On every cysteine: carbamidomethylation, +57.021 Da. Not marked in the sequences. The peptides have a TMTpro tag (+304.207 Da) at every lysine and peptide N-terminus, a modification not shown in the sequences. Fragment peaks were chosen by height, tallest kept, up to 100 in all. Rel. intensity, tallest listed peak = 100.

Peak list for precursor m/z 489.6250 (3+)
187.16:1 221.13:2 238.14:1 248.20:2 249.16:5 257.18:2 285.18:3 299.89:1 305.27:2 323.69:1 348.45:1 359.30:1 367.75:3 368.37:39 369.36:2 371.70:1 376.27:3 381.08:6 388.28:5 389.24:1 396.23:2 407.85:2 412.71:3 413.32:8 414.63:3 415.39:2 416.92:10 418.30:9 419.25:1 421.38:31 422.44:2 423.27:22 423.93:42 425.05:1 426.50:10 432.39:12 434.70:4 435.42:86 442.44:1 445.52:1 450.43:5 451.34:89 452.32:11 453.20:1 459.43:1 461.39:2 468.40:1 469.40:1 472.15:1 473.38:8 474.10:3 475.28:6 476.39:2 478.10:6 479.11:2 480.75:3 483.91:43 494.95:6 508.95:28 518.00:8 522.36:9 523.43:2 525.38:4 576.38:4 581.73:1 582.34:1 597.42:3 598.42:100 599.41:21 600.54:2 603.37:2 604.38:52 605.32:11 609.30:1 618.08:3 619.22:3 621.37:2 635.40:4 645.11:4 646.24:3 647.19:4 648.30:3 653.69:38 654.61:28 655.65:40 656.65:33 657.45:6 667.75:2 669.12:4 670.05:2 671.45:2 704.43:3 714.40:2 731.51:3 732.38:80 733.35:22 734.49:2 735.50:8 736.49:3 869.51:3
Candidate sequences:
- LGEQHFK, probability 0.98
Molecular formula: C55[13C]14H109N13[15N]4O17
Calculated monoisotopic mass: 1465.8538 Da
Precursor error: -0.5 ppm
Matched intensity: 60%
Bonds covered: 6 of 6
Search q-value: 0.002
Organism: Rattus norvegicus
Termini: one end was not made by the enzyme
Explained peaks: 451.34: y1+, 598.42: y2+, 735.50: y3+, 368.37: y3++, 432.39: y4++, 525.38: y6++, 418.30: b1+, 475.28: b2+, 604.38: b3+, 732.38: b4+, 869.51: b5+, 435.42: b5++, 508.95: b6++, 426.50: b5-H2O++, 576.38: a3+, 483.91: p-H2O+++, 419.25: b1+ M+1, 452.32: y1+ M+1, 476.39: b2+ M+1, 599.41: y2+ M+1, 605.32: b3+ M+1, 733.35: b4+ M+1, 736.49: y3+ M+1

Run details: Sample source (organism): Rattus norvegicus. Sample conditions: material: neurointermediate lobe of pituitary; strain: Sprague Dawley; fraction: 10. The digestion used trypsin. Run on Orbitrap Fusion Lumos, fragmented with CID. Expect fragment mass errors of up to 0.5 m/z.